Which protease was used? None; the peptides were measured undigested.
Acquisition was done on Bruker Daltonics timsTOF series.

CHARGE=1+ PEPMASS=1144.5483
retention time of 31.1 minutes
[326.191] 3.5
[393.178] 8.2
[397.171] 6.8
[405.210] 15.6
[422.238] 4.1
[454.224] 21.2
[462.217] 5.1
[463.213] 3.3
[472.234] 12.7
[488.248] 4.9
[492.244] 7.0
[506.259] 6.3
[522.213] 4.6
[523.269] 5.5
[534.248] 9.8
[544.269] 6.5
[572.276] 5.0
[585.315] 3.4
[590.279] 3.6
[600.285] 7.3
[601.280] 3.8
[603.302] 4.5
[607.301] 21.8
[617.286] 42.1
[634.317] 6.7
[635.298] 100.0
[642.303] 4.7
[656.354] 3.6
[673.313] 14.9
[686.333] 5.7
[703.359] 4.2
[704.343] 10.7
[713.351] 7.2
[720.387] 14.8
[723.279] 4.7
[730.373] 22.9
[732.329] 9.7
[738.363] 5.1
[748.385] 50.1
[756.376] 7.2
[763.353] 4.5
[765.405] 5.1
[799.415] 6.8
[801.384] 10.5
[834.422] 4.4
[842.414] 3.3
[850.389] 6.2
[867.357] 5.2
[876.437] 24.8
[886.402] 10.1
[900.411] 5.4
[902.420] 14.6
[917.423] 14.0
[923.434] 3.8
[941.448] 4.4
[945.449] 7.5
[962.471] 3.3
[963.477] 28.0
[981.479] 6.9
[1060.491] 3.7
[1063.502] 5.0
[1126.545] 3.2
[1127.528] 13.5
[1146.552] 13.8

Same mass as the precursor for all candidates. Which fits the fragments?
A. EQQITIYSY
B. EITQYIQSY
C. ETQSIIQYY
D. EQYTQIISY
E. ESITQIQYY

Answer: B (EITQYIQSY). Ion types: b and y; matched: 3 for A, 9 for B, 1 for C, 4 for D and 1 for E.

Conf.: very strong
Ions assigned:
m/z 393.178: internal TQY
m/z 397.171: y3
m/z 405.210: internal QYI
m/z 454.224: b4-H2O
m/z 472.234: b4
m/z 492.244: y4-H2O
m/z 506.259: internal ITQY
m/z 607.301: a5
m/z 617.286: b5-H2O
m/z 635.298: b5
m/z 673.313: y5
m/z 720.387: a6
m/z 730.373: b6-H2O
m/z 748.385: b6
m/z 801.384: y6
m/z 876.437: b7
m/z 902.420: y7
m/z 945.449: b8-H2O
m/z 963.477: b8
m/z 1126.545: precursor-H2O
m/z 1127.528: precursor-NH3